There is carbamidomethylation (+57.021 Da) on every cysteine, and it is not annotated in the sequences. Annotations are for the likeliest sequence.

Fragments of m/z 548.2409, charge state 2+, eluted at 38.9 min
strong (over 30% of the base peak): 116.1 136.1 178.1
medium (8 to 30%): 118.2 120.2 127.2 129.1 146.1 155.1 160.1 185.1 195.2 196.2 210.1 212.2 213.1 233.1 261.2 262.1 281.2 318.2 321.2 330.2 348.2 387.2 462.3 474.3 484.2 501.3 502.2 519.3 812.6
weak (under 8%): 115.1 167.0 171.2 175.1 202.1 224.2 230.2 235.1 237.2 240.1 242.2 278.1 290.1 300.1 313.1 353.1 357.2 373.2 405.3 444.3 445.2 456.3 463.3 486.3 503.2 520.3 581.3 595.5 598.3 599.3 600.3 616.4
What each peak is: [(116.1, "y1 +P"), (230.2, "y2 +N"), (155.1, "b2 +GP"), (318.2, "b3 +Y"), (405.3, "b4 +S"), (519.3, "b5 +N"), (616.4, "b6 +P"), (212.2, "y2-18"), (213.1, "y2-17"), (462.3, "y4-18"), (387.2, "b4-18"), (501.3, "b5-18"), (598.3, "b6-18"), (599.3, "b6-17"), (127.2, "a2"), (290.1, "a3"), (136.1, "immonium Y"), (520.3, "b5+i")]
Best hit: GPYSNPYSNP, 0.99
Molecular formula: C49H66N12O17 | Theoretical neutral mass: 1094.4669 Da | Bond coverage: 7 of 9 | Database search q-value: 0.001 | Termini: one end was not made by the enzyme | Order not shown by the fragments: G1-P2, Y7-S8

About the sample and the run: Enzymatic digestion was performed using trypsin. Fragmentation: HCD. Expect fragment mass errors of up to 0.5 m/z.